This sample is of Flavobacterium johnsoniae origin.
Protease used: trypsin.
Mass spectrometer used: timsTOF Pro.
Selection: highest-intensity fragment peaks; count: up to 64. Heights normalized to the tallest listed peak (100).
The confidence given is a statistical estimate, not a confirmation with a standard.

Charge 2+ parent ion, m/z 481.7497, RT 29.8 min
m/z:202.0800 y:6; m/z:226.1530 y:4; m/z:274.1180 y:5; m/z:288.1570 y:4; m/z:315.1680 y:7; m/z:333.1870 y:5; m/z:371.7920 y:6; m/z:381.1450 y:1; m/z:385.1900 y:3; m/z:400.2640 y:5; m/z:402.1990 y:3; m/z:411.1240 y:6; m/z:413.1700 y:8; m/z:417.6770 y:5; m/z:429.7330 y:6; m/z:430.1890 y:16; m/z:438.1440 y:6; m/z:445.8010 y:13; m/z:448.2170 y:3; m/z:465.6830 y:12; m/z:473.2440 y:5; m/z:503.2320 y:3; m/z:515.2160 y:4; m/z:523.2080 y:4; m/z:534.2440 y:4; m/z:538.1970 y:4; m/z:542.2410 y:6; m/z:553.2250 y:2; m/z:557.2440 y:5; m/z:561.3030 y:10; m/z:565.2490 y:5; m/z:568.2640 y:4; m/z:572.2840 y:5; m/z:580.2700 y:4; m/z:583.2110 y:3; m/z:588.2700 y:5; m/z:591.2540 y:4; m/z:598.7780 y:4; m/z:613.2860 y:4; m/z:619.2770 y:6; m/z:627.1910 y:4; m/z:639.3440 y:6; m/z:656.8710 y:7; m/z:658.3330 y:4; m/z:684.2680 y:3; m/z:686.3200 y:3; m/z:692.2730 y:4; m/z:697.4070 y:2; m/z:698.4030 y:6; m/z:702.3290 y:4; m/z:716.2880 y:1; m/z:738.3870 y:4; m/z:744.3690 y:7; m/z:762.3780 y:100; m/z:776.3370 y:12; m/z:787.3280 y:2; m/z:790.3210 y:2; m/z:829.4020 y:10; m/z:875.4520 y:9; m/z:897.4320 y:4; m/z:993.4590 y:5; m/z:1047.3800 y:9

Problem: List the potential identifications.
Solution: SISNLDWK - 0.99

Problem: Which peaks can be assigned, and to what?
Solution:
m/z 333.1870: y(2)
m/z 448.2170: y(3)
m/z 561.3030: y(4)
m/z 762.3780: y(6)
m/z 875.4520: y(7)
m/z 288.1570: b(3)
m/z 402.1990: b(4)
m/z 744.3690: y(6)-H2O
m/z 613.2860: b(6)-NH3
m/z 473.2440: p-NH3 2+
m/z 315.1680: internal-ISN